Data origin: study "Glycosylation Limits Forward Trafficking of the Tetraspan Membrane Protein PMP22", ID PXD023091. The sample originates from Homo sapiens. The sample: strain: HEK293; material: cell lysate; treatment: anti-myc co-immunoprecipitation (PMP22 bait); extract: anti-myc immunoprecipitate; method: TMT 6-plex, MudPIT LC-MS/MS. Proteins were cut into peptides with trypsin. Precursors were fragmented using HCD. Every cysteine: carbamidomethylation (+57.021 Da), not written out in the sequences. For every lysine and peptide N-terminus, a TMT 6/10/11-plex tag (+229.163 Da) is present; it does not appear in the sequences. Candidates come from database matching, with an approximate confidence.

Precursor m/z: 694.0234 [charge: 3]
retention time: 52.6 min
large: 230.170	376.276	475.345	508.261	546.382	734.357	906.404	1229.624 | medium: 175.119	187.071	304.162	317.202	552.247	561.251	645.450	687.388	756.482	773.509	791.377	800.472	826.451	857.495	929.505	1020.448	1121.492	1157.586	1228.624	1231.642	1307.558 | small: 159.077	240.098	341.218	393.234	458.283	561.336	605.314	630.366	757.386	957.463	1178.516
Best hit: YDPEGDNTGEQVAVK, 99%
Monoisotopic mass: 2079.0526 Da
Precursor error: -2.0 ppm
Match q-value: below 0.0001
Source protein: Tyrosine-protein kinase JAK1 (JAK1, P23458)
Taxon: Homo sapiens
Observed mass: 2079.048 Da
Assigned peaks: 376.276 (y1), 475.345 (y2), 546.382 (y3), 645.450 (y4), 773.509 (y5), 393.234 (b1), 508.261 (b2), 605.314 (b3), 734.357 (b4), 791.377 (b5), 906.404 (b6), 1020.448 (b7), 1121.492 (b8), 1178.516 (b9), 1307.558 (b10), 756.482 (y5-NH3), 159.077 (internal TG), 187.071 (internal EG), 230.170 (intact tag)